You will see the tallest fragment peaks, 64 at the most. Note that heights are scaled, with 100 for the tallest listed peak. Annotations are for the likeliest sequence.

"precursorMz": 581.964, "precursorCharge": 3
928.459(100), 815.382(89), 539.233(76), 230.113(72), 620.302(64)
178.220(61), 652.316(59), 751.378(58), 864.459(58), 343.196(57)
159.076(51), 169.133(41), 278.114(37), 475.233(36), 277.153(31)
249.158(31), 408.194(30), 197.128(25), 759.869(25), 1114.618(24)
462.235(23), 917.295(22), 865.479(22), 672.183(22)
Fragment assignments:
928.459 y7
815.382 y6
539.233 y4
230.113 b3
620.302 b6
652.316 y5
751.378 y6-CH4SO
864.459 y7-CH4SO
343.196 b4
159.076 b2
169.133 int. PV-CO
278.114 int. YN
475.233 y4-CH4SO
277.153 int. IY
249.158 int. IY-CO
408.194 y3
197.128 int. PV
462.235 int. AIYN
Proposed peptide: SAAIYNPVIYIMM(ox)NK
Probability: 70%
Could also be: SAAIYNPVIYIM(ox)MNK, probability 30%
The peaks do not settle the modification site.
Protein match: Rhodopsin (RHO, P08100); Protein's organism: Homo sapiens; Measured neutral mass: 1742.870 Da

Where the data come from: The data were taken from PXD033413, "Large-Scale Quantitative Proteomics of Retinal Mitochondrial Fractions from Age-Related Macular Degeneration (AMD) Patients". Organism(s): Homo sapiens. Experimental condition: material: retinal pigment epithelium, organelle-enriched fraction; clinical group: no AMD (Minnesota Grading System stage 1). Cleaved with trypsin. The mass spectrometer used for acquisition was Orbitrap Fusion Lumos.